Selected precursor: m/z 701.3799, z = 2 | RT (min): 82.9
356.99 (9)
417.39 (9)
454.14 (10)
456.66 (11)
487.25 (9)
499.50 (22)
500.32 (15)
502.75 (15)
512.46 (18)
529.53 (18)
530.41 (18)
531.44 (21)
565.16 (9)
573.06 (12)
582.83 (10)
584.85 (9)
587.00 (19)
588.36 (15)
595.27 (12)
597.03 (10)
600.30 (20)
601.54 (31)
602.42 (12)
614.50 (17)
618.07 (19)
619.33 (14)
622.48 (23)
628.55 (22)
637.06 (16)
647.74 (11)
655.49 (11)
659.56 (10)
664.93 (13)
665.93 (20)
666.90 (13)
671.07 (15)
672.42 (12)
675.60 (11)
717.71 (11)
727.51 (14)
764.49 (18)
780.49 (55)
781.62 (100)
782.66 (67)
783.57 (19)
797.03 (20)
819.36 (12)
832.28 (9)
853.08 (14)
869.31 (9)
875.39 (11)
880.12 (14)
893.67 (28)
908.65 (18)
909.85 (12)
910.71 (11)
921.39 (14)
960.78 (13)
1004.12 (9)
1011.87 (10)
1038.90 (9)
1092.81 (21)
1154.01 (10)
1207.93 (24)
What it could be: {"GHDAQGTLSKIFK": "high"}
Mods: none | Elemental formula: C62H100N18O19 | Monoisotopic mass: 1400.7412 Da | Error: +2.9 ppm | Share of listed intensity explained: 11% | Neutral mass: 1400.745 Da | Residues whose order the peaks leave open: G1-D3, A4-Q5, G6-L8, S9-K13
Peaks accounted for: 622.48 = y5, 893.67 = y8, 1092.81 = y10, 780.49 = b8

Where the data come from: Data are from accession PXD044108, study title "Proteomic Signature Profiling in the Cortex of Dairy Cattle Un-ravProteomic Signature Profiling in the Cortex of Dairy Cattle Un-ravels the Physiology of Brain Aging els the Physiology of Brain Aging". Biological source: Bos taurus. Sample details: material: brain cortex; health: healthy; treatment: adult (7-12 years). The peptides come from proteins digested with trypsin. The instrument was LTQ Orbitrap, and the fragmentation method was CID. Fragment m/z values are accurate only to about 0.5.